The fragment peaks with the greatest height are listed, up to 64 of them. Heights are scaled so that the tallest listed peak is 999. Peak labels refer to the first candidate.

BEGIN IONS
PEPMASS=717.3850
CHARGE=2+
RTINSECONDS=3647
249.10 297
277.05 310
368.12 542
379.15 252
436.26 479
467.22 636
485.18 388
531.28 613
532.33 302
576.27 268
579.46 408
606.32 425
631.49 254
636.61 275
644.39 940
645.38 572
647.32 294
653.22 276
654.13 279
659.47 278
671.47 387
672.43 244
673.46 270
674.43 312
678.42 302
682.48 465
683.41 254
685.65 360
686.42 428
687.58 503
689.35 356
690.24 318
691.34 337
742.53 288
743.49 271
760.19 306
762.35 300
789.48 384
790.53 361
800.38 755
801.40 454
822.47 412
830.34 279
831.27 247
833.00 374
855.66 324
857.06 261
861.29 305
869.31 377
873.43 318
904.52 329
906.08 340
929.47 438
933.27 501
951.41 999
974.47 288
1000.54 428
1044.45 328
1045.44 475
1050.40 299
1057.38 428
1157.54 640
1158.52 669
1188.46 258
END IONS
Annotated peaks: 531.28 is y4 | 644.39 is y5 +L | 800.38 is y7 +GV | 929.47 is y8 +E | 1044.45 is y9 +D | 1157.54 is y10 +L | 579.46 is y10^2 | 277.05 is b2 +YI | 691.34 is b6 | 249.10 is a2 | 801.40 is y7 M+1
Proposed sequence: YILDEGVLNEIR
Reliability: 99%
Matched intensity: 22%
Cleavages seen: 7 of 11
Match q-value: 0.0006
Species: Trypanosoma cruzi

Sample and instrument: The sample originates from Trypanosoma cruzi Dm28c. Sample details: strain: Dm28c; treatment: pull-down bait TcSub2. The protease here was trypsin. Acquisition was done on LTQ Orbitrap XL ETD. MS2 resolution: low (0.5 m/z tolerance).